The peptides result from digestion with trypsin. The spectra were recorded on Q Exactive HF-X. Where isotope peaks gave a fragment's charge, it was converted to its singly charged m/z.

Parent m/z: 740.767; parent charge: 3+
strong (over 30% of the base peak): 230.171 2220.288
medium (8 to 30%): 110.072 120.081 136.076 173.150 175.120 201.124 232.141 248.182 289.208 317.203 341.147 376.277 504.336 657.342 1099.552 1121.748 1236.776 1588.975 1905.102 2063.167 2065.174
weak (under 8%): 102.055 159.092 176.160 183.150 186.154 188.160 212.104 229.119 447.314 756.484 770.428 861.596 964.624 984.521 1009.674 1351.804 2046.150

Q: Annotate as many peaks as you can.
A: 376.28 is y1 +K[TMT6plex], 447.31 is y2 +A, 504.34 is y3 +G, 861.60 is y4 +K[TMT6plex], 1121.75 is y6 +LF, 1236.78 is y7 +D, 1351.80 is y8 +D, 317.20 is b1 +[TMT6plex]-S, 657.34 is b4 +PNE, 770.43 is b5 +L, 984.52 is b7 +VD, 1099.55 is b8 +D, 289.21 is a1, 2220.29 is parent, 341.15 is internal-PNE, 102.06 is immonium E, 120.08 is immonium F, 230.17 is intact tag

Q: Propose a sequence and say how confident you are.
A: [TMT6plex]-SPNELVDDLFK[TMT6plex]GAK[TMT6plex]
Confidence: 0.99

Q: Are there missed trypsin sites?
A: Missed cleavage count: 1; located after K11.

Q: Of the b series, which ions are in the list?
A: b1, b4, b5, b7 and b8.

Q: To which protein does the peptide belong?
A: NSFL1 cofactor p47 (NSFL1C, Q9UNZ2), residues 114 to 127.

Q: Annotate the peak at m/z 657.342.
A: The peak at m/z 657.342 is the ion b4, which here means the first 4 residues (SPNE), charge 1+.